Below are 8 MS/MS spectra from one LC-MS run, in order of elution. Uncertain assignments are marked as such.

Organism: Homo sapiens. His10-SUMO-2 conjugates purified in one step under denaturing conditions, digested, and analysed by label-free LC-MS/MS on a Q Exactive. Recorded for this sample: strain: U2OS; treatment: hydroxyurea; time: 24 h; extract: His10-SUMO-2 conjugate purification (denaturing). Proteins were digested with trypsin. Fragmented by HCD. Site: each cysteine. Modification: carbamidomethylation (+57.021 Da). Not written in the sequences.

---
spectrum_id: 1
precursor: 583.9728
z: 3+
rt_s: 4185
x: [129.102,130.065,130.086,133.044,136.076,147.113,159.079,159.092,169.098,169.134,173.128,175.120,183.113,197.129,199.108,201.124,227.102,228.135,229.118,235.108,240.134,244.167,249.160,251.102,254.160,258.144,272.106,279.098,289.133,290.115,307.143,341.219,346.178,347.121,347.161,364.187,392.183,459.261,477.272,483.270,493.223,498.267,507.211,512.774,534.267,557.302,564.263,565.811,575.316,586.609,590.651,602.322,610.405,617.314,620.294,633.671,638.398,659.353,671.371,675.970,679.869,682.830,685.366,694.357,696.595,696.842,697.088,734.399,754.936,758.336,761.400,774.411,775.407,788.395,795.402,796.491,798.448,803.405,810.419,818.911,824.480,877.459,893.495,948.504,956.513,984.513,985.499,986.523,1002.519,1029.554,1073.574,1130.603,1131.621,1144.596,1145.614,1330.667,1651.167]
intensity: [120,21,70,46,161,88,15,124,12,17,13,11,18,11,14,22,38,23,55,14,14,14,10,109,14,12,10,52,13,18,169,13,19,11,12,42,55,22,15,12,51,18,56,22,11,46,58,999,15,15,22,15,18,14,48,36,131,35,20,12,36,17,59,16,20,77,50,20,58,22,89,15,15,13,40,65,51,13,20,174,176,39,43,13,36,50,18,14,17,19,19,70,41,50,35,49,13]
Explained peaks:
  147.11 y1 +K
  307.14 y2 +C
  493.22 y3 +W
  564.26 y4 +A
  877.46 y7 +ISI
  1130.60 y9 +PR
  565.81 y9 2+
  679.87 y11 2+ +LD
  761.40 y12 2+ +Y
  818.91 y13 2+ +N[Deamidated]
  229.12 b2 +LN[Deamidated]
  392.18 b3 +Y
  620.29 b5 +LD
  986.52 b8 +PRI
  1073.57 b9 +S
  129.10 y1-H2O
  130.09 y1-NH3
  289.13 y2-H2O
  290.12 y2-NH3
  557.30 y9-NH3 2+
  201.12 a2
  364.19 a3
  251.10 int(N[Deamidated]Y-CO)
  254.16 int(PR)
  279.10 int(N[Deamidated]Y)
  507.21 int(N[Deamidated]YLD)
  638.40 int(PRISIA)
  133.04 immonium C(cam)
  136.08 immonium Y
  159.09 immonium W
Sequence: LN[Deamidated]YLDPRISIAWCK
ID confidence: high, 99%
Close rivals: none

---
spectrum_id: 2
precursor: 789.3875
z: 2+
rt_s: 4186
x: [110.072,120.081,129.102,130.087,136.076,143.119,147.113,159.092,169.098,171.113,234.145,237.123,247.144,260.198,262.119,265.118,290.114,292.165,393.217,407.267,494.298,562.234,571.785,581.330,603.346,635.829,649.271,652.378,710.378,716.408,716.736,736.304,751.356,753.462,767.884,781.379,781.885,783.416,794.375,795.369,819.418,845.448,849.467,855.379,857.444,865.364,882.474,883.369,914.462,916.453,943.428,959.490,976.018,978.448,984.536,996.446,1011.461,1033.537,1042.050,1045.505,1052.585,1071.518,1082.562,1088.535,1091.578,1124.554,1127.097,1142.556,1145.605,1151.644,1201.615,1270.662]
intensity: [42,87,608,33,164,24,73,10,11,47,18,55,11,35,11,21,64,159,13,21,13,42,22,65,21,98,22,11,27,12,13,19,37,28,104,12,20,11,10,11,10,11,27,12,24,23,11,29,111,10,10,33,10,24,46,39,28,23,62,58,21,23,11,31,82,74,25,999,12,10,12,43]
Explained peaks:
  147.11 y1 +K
  260.20 y2 +L
  407.27 y3 +F
  494.30 y4 +S
  581.33 y5 +S
  710.38 y6 +E
  857.44 y7 +F
  914.46 y8 +G
  1045.51 y9 +M
  1142.56 y10 +P
  571.79 y10 2+
  1270.66 y11 +K
  635.83 y11 2+
  129.10 y1-H2O
  130.09 y1-NH3
  1124.55 y10-H2O
  290.11 b2-H2O
  292.17 int(YK)
  562.23 int(PMGFE)
  649.27 int(PMGFES)
  120.08 immonium F
  136.08 immonium Y
Sequence: [Carbamyl]-TYKPMGFESSFLK
ID confidence: high, 99%
Close rivals: none

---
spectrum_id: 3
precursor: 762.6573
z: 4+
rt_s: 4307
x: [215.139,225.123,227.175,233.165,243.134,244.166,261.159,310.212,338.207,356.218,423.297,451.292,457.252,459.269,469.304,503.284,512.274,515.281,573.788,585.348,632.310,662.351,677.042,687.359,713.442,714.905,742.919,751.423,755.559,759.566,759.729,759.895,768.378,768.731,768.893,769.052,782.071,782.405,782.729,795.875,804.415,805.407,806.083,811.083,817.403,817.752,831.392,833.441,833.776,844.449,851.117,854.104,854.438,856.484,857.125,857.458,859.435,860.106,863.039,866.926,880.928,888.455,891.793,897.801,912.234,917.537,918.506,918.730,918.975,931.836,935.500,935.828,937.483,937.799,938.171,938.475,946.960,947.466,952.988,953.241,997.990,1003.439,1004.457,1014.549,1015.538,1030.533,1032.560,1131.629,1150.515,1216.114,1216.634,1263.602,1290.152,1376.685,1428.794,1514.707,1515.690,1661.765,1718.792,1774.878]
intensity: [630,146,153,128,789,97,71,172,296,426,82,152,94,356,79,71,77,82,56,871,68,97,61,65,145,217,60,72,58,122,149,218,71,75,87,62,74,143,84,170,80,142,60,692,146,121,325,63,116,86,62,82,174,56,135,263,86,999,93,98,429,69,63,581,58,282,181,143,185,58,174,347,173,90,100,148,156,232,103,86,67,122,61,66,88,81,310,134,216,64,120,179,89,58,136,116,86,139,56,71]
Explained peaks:
  585.35 y5
  713.44 y6 +K
  917.54 y8 +GF
  459.27 y8 2+
  1032.56 y9 +D
  1131.63 y10 +V
  1428.79 y13 +PSL
  714.91 y13 2+
  1014.55 y18 2+
  782.07 y21 3+ +NSD
  1216.11 y22 2+ +S
  811.08 y22 3+
  860.11 y23 3+ +F
  897.80 y24 3+ +L
  935.50 y25 3+ +I
  243.13 b2 +EL
  356.22 b3 +I
  469.30 b4 +L
  1015.54 y9-NH3
  225.12 b2-H2O
  338.21 b3-H2O
  451.29 b4-H2O
  215.14 a2
  227.18 int(LI)
  233.17 int(LF-CO)
  261.16 int(LF)
  512.27 int(PSLVD)
  782.41 y21 3+ isotope
  935.83 y25 3+ isotope
Sequence: ELILFSNSDNERSIPSLVDGFKPGQRK via the M+1 peak
ID confidence: fairly high, 85%
Close rivals: none

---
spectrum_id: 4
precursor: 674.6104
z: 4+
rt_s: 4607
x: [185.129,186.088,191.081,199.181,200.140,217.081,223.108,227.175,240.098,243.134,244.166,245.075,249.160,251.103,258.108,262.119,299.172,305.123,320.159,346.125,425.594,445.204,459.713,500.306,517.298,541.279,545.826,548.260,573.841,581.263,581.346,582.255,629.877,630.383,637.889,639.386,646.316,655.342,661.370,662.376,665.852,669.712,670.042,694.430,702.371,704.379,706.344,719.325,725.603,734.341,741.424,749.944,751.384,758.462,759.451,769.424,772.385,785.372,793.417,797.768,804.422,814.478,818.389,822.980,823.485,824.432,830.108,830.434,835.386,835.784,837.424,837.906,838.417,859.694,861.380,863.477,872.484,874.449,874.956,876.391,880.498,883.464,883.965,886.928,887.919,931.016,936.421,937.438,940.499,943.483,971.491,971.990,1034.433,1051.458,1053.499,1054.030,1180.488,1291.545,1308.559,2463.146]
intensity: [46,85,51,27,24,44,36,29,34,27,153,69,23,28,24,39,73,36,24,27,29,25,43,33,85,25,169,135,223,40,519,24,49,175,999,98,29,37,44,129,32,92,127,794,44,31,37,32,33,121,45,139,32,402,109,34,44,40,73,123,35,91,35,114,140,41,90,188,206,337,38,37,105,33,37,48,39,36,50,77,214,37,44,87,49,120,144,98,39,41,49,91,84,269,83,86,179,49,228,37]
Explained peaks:
  545.83 y9 2+
  581.35 y10 2+ +A
  637.89 y11 2+ +L
  425.59 y11 3+
  694.43 y12 2+ +L
  758.46 y13 2+ +Q
  822.98 y14 2+ +E
  880.50 y15 2+ +D
  931.02 y16 2+ +T
  797.77 y20 3+
  835.78 y21 3+ +N
  191.08 b1 +[Carbamyl]-F
  305.12 b2 +N
  548.26 b4 +SR
  734.34 b5 +W
  835.39 b6 +T
  936.42 b7 +T
  1051.46 b8 +D
  1180.49 b9 +E
  1308.56 b10 +Q
  662.38 y5-NH3
  749.94 y13-NH3 2+
  814.48 y14-NH3 2+
  459.71 b7-H2O 2+
  1034.43 b8-NH3
  1291.55 b10-NH3
  706.34 a5
  185.13 int(LA)
  199.18 int(LL-CO)
  217.08 int(TD)
  227.18 int(LL)
  240.10 int(EQ-H2O)
  245.08 int(DE)
  258.11 int(EQ)
  299.17 int(AVQ)
  346.13 int(TDE)
  823.49 y14 2+ isotope
Sequence: [Carbamyl]-FNSRWTTDEQLLAVQAIRRYGK
ID confidence: high, 99%
Close rivals: none

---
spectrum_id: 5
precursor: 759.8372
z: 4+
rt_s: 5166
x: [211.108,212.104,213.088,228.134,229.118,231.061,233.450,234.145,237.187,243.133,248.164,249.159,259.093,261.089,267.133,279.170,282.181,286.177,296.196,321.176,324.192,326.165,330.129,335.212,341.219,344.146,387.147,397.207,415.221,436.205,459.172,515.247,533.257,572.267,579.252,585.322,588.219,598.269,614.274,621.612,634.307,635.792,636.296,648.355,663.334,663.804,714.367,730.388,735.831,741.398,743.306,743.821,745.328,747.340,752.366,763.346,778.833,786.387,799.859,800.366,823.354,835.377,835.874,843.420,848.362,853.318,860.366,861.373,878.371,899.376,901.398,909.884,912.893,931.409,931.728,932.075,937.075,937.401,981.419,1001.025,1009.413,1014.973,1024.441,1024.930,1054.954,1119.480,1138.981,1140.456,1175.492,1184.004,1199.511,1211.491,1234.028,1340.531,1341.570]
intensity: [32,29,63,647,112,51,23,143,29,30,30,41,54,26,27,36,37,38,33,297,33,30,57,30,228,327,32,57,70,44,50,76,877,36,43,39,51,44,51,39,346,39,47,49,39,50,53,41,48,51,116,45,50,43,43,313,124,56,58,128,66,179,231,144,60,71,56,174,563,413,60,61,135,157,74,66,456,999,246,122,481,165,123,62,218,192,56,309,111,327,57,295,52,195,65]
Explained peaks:
  234.15 y2 +SK
  321.18 y3 +S
  436.21 y4 +D
  533.26 y5 +P
  267.13 y5 2+
  634.31 y6 +T
  763.35 y7 +E
  878.37 y8 +D
  1009.41 y9 +M
  1140.46 y10 +M
  1211.49 y11 +A
  1340.53 y12 +E
  848.36 y15 2+ +RAQ
  912.89 y16 2+ +E
  981.42 y17 2+ +H
  1054.95 y18 2+ +F
  1119.48 y19 2+ +E
  1184.00 y20 2+ +E
  899.38 y23 3+ +DDV
  937.08 y24 3+ +L
  228.13 b2 +NL
  341.22 b3 +L
  515.25 y5-H2O
  745.33 y7-H2O
  860.37 y8-H2O
  1175.49 y20-NH3 2+
  211.11 b2-NH3
  324.19 b3-NH3
  598.27 b10-NH3 2+
  213.09 int(PD)
  229.12 int(LD)
  231.06 int(DD)
  259.09 int(EE)
  330.13 int(DDV)
  344.15 int(LDD)
  459.17 int(DDVE)
Sequence: NLLDDVEEFHERAQEAMMDETPDSSK
ID confidence: high, 99%
Close rivals: none

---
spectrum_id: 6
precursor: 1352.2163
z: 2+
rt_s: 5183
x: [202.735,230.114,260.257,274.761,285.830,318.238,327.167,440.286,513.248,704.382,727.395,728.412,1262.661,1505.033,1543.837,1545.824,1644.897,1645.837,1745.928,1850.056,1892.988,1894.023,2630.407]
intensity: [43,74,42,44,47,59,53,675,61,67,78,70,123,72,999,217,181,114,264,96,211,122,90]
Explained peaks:
  440.29 y4
  727.40 y7 +ASE
  1262.66 y12
  1543.84 y15 +PLA
  1644.90 y16 +T
  1745.93 y17 +T
  1892.99 y18 +F
  230.11 int(TQ)
  327.17 int(PTQ)
Sequence: LLEAGPTQFTTPLASFTTVASEPPVK via the M+1 peak
ID confidence: medium, 80%
Close rivals: LLEAGPTQ[Deamidated]FTTPLASFTTVASEPPVK (very low, 10%)

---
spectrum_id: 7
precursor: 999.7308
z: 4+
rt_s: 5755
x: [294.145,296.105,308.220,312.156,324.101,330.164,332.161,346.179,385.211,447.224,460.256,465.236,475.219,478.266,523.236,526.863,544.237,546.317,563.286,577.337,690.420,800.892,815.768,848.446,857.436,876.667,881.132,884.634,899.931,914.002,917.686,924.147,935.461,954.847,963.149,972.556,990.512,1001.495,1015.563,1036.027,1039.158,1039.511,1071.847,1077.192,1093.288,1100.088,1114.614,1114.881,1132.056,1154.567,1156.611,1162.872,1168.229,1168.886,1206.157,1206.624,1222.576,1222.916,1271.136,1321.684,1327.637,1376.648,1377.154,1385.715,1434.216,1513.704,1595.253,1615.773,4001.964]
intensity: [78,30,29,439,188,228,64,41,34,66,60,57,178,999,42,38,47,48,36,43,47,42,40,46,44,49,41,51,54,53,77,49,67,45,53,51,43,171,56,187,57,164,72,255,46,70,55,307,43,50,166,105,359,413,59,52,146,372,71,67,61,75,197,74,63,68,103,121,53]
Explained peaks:
  478.27 y4
  577.34 y5 +V
  690.42 y6 +I
  857.44 y15 2+
  914.00 y16 2+ +I
  1036.03 y18 2+ +ED
  1100.09 y19 2+ +K
  1156.61 y20 2+ +L
  1206.16 y21 2+ +V
  881.13 y23 3+ +TE
  1385.72 y24 2+ +E
  924.15 y24 3+
  1039.16 y27 3+ +DDD
  1077.19 y28 3+ +N
  1114.88 y29 3+ +L
  1168.23 y30 3+ +C
  1222.58 y31 3+ +Y
  330.16 b3 +ETV
  460.26 y4-H2O
  848.45 y15-H2O 2+
  1434.22 y25-H2O 2+
  312.16 b3-H2O
  475.22 b4-H2O
  296.11 int(YC-CO)
  324.10 int(YC)
  332.16 int(PFS)
  1222.92 y31 3+ isotope
Sequence: ETVYCLNDDDETEVLKEDIIQGFRYGSDIVPFSK via the M+1 peak
ID confidence: medium, 75%
Close rivals: ETVYCLN[Deamidated]DDDETEVLKEDIIQGFRYGSDIVPFSK (very low, 15%)

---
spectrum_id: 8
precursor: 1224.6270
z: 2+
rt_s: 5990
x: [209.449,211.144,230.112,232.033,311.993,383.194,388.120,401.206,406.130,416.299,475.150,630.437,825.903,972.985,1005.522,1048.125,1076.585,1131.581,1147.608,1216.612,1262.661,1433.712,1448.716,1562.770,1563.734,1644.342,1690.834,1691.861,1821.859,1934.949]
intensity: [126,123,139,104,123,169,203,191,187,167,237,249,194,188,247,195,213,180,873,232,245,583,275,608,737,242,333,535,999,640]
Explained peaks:
  416.30 y3 +RLK
  630.44 y5 +LT
  1005.52 y8 +MED
  1076.59 y9 +A
  1147.61 y10 +A
  1262.66 y11 +D
  1448.72 y12 +W
  1562.77 y13 +N
  1690.83 y14 +Q
  1821.86 y15 +M
  1934.95 y16 +L
  401.21 b4
  383.19 b4-H2O
Sequence: LASEILMQNWDAAMEDLTRLK
ID confidence: fairly high, 90%
Close rivals: none